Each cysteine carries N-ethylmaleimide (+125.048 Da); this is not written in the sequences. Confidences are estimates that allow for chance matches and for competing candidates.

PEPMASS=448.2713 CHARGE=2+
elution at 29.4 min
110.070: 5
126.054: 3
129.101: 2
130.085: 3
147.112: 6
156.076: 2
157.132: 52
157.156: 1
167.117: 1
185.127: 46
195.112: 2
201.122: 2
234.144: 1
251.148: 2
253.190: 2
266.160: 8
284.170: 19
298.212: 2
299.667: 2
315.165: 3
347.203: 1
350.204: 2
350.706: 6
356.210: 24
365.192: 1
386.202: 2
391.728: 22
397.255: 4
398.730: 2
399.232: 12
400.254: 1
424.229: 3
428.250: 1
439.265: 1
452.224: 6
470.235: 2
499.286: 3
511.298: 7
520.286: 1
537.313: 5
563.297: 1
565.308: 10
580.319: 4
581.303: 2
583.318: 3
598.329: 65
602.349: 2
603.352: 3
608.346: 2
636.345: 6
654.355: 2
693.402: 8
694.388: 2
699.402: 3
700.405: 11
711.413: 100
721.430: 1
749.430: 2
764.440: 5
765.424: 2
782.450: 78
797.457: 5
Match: IAISNLHK (prob. 99%)
Formula: C40H70N12O11
Theoretical neutral mass: 894.5287 Da
Explained intensity: 84%
Bonds covered: 7 of 7
Order not shown by the fragments: none
Labelled peaks: 110.070 [Imm-H] | 129.101 [y1-H2O] | 130.085 [y1-NH3] | 147.112 [y1] | 157.132 [a2] | 167.117 [b2-H2O] | 185.127 [b2] | 201.122 [int. IS] | 251.148 [int. LH] | 266.160 [y2-H2O] | 284.170 [y2] | 298.212 [b3] | 299.667 [y5²⁺] | 315.165 [int. ISN] | 347.203 [y6-H2O²⁺] | 356.210 [y6²⁺] | 365.192 [int. NLH] | 386.202 [int. AISN] | 391.728 [y7²⁺] | 397.255 [y3] | 428.250 [int. ISNL] | 439.265 [parent-H2O²⁺] | 452.224 [int. SNLH] | 499.286 [b5] | 511.298 [y4] | 580.319 [y5-H2O] | 581.303 [y5-NH3] | 598.329 [y5] | 693.402 [y6-H2O] | 694.388 [y6-NH3] | 711.413 [y6] | 721.430 [a7] | 749.430 [b7] | 764.440 [y7-H2O] | 765.424 [y7-NH3] | 782.450 [y7]

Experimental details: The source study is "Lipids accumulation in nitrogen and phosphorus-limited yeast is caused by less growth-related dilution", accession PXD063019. Species listed for the study: Yarrowia lipolytica and Rhodotorula toruloides. Experimental condition: strain: IFO0880; material: cells; method: label-free data-dependent acquisition, Orbitrap Fusion Lumos. The protease here was trypsin. Fragmentation mode: HCD.